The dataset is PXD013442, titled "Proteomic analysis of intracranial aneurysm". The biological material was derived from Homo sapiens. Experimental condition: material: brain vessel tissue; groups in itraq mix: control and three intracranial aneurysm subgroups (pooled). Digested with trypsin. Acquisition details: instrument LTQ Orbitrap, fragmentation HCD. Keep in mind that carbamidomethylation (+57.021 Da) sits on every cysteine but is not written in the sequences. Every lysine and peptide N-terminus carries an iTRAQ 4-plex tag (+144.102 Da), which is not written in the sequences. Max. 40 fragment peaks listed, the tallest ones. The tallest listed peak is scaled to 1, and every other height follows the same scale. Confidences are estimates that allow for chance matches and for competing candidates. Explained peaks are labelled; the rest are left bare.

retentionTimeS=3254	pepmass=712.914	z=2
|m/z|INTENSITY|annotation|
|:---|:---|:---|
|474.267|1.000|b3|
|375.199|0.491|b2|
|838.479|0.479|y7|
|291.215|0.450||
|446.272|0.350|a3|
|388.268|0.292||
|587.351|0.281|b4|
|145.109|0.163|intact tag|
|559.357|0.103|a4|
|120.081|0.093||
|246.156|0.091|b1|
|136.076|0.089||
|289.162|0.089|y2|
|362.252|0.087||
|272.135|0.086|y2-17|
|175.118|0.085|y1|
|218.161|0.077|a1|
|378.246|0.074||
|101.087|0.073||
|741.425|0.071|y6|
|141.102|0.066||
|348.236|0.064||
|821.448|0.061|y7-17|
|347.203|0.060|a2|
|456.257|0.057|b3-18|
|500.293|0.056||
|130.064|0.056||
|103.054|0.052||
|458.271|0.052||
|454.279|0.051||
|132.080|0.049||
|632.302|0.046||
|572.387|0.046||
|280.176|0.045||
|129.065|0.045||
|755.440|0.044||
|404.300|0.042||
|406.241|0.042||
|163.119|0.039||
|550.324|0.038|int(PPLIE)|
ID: TEVIPPLIENR
Match confidence: 99%
Bonds covered: 7 of 10 | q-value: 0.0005 | Protein match: Apolipoprotein B-100 (APOB, P04114) | Protein's organism: Homo sapiens | Neutral mass: 1423.813 Da